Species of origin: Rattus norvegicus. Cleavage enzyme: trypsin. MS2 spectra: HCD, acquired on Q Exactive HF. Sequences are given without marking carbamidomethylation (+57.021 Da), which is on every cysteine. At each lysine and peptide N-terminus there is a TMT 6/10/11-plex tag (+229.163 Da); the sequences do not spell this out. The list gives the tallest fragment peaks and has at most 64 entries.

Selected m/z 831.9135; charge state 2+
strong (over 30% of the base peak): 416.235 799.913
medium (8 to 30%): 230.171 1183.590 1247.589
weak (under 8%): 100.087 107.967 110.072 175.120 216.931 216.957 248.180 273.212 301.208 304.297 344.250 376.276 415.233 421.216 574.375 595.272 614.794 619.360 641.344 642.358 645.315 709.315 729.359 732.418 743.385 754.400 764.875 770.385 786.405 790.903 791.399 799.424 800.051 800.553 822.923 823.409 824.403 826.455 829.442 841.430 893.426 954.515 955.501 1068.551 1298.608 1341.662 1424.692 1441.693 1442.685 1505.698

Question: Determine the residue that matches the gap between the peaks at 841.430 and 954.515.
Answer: Gap 113.085: leucine or isoleucine (L/I), residue mass 113.084.

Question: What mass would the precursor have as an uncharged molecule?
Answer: 1661.812 Da, which is the difference m/z − 1.00728 multiplied by 2.

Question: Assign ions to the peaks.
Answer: 175.120 = y1 +R, 595.272 = y4 +CLM(ox), 709.315 = y5 +N, 893.426 = y7 +AI, 1247.589 = y10 +PQE, 301.208 = b1 +A, 416.235 = b2 +D, 641.344 = b4 +PQ, 770.385 = b5 +E, 841.430 = b6 +A, 954.515 = b7 +I, 1068.551 = b8 +N, 1341.662 = b10 +CL, 645.315 = y5-CH4SO, 829.442 = y7-CH4SO, 1183.590 = y10-CH4SO, 824.403 = b6-NH3, 273.212 = a1, 799.913 = p-CH4SO²⁺, 823.409 = p-NH3²⁺, 230.171 = whole tag

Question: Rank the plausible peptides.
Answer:
#1 ADPQEAINCLM(ox)R	99%

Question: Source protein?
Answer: Alpha-soluble NSF attachment protein (Napa, P54921), residues 95 to 106.

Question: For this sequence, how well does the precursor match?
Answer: Calculated m/z: 831.9107; error: +3.4 ppm.

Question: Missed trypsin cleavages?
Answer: Zero.